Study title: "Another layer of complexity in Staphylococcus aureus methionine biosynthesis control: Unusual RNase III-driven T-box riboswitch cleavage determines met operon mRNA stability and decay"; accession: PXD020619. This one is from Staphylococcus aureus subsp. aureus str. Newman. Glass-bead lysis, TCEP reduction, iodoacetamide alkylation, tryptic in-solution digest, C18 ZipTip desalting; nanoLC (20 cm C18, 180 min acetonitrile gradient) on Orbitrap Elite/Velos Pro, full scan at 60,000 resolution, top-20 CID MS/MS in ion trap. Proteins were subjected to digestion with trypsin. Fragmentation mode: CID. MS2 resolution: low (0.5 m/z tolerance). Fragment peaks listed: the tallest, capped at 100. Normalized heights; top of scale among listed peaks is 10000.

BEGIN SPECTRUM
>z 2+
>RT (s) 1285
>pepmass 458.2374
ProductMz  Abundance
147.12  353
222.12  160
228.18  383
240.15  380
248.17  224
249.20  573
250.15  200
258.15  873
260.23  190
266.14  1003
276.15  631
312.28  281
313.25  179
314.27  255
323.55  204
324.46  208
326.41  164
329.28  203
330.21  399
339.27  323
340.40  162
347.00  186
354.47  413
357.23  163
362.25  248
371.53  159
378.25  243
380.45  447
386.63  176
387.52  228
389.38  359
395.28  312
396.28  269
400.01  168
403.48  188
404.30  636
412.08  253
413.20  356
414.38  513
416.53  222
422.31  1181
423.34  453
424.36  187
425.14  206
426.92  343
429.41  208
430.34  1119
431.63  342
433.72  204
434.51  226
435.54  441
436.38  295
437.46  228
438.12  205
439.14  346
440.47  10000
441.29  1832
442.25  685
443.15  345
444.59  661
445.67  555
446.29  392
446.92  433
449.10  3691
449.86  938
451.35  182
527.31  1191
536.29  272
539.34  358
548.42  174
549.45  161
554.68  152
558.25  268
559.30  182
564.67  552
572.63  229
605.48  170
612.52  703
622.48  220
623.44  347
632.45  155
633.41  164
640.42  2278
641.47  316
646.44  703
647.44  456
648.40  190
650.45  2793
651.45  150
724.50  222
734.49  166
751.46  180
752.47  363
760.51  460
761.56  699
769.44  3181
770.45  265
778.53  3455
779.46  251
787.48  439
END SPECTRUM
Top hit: HQNFIEK
Estimated probability: 0.99
Mods: none
Theoretical neutral mass: 914.4610 Da
Error: -0.8 ppm
Source protein: thioredoxin-dependent peroxiredoxin (NWMN_1755, A0A0H3K9A6)
Residues: 76-82
Protein's organism: Staphylococcus aureus
Residues whose order the peaks leave open: none
Fragment assignments: 147.12 y_1 | 276.15 y_2 | 389.38 y_3 | 536.29 y_4 | 650.45 y_5 | 778.53 y_6 | 266.14 b_2 | 527.31 b_4 | 640.42 b_5 | 769.44 b_6 | 258.15 y_2-H2O | 248.17 b_2-H2O | 249.20 b_2-NH3 | 362.25 b_3-H2O | 623.44 b_5-NH3 | 752.47 b_6-NH3 | 449.10 parent-H2O^2+ | 641.47 b_5 iso1 | 651.45 y_5 iso1 | 770.45 b_6 iso1 | 779.46 y_6 iso1